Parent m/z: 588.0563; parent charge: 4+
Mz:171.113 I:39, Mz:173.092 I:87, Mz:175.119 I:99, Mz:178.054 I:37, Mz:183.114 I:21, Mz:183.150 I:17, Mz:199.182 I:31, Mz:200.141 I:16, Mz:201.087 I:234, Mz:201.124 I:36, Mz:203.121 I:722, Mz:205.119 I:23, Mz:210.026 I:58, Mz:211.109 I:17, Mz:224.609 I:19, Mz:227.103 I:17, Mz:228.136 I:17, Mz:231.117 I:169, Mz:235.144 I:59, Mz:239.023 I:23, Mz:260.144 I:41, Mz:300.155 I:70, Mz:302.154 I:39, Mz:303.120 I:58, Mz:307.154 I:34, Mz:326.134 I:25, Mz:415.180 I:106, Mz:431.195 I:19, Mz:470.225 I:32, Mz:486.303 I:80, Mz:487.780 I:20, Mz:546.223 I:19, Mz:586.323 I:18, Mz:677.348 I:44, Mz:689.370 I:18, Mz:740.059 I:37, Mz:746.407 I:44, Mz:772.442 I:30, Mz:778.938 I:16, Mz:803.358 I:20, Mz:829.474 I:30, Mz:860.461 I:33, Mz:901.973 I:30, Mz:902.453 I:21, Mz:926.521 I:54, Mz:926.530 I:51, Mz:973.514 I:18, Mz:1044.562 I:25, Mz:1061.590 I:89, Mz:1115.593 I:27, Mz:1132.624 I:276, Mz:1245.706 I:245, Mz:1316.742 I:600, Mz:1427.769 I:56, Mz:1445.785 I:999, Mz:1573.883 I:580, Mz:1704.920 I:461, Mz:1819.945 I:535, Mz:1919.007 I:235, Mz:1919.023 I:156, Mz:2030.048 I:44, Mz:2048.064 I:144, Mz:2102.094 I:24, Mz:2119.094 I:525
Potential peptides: {"MVAEVDMKEALASGQFRPLTR": "high, 99%"}
Error: -0.8 ppm; Intensity explained: 86%; Bond coverage: 15 of 20; Protein: Elongation factor 3A (YEF3, P16521); Residues: 852-872; Protein's organism: Saccharomyces cerevisiae; Order taken from the database: G14-R17, P18-T20
Peak annotations: 171.113 is int VA, 173.092 is int AE-CO, 175.119 is y1, 201.087 is int AE, 203.121 is a2, 231.117 is b2, 235.144 is y4-NH3²⁺, 260.144 is int MK, 300.155 is int VAE, 302.154 is b3, 415.180 is int AEVD, 431.195 is b4, 486.303 is y4, 487.780 is y8²⁺, 740.059 is y20³⁺, 772.442 is y6-NH3, 778.938 is y14-NH3²⁺, 901.973 is y16-NH3²⁺, 1044.562 is y9-NH3, 1061.590 is y9, 1115.593 is y10-NH3, 1132.624 is y10, 1245.706 is y11, 1316.742 is y12, 1427.769 is y13-H2O, 1445.785 is y13, 1573.883 is y14, 1704.920 is y15, 1819.945 is y16, 1919.023 is y17, 2030.048 is y18-H2O, 2048.064 is y18, 2119.094 is y19

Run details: Organisms in this study: Chlamydomonas reinhardtii and Saccharomyces cerevisiae. Recorded for this sample: material: cell lysate; medium: full medium with 2% glucose; extract: GFP-Trap co-immunoprecipitation, on-bead tryptic digest. Proteins were digested with trypsin. Spectra were acquired on Q Exactive HF. Peaks come from MaxQuant's processed lists, in which most multiply charged fragments are given as 1+.